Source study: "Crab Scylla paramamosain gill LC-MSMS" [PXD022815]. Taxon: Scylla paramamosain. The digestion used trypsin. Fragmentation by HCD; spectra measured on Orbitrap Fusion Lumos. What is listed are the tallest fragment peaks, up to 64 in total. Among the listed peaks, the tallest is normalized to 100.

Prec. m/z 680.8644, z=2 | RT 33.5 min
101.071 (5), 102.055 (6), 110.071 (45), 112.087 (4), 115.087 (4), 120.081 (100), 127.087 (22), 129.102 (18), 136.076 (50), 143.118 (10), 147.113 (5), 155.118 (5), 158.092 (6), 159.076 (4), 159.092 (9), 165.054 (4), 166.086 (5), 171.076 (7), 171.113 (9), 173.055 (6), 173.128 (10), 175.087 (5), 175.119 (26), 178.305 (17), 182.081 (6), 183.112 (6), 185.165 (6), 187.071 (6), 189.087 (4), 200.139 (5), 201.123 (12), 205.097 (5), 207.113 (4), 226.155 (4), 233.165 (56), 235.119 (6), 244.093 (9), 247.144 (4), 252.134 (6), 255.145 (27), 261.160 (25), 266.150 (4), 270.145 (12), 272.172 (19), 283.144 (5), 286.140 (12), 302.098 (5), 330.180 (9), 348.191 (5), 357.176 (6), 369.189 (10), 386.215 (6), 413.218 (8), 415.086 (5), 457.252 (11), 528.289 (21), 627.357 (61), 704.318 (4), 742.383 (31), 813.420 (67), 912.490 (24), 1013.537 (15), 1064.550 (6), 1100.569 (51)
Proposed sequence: FLSTVADVAANPR
Probability correct: 99%
Mods: none
Chemical formula: C60H97N17O19
Calculated monoisotopic mass: 1359.7147 Da
Precursor mass error: -0.3 ppm
Backbone bonds with an ion: 11 of 12
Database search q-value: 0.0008
From protein: GPR158/179 extracellular domain-containing protein (O3P69_010190, A0AAW0TT73)
Neutral mass: 1359.714 Da
Residues the ladder does not order: F1-L2
Annotated peaks: Imm-R-NH3 (112.087) | Imm-F (120.081) | internal-VA-CO (143.118) | y1-NH3 (158.092) | internal-AD-CO (159.076) | internal-ST-H2O (171.076) | internal-VA (171.113) | internal-LS-CO (173.128) | y1 (175.119) | internal-LS-H2O (183.112) | internal-AD (187.071) | internal-ST (189.087) | internal-LS (201.123) | a2 (233.165) | y2-NH3 (255.145) | b2 (261.160) | y2 (272.172) | internal-VAD (286.140) | b3-H2O (330.180) | b3 (348.191) | internal-ADVA (357.176) | y3-NH3 (369.189) | y3 (386.215) | y4 (457.252) | y5 (528.289) | y6 (627.357) | y7 (742.383) | y8 (813.420) | y9 (912.490) | y10 (1013.537) | y11 (1100.569)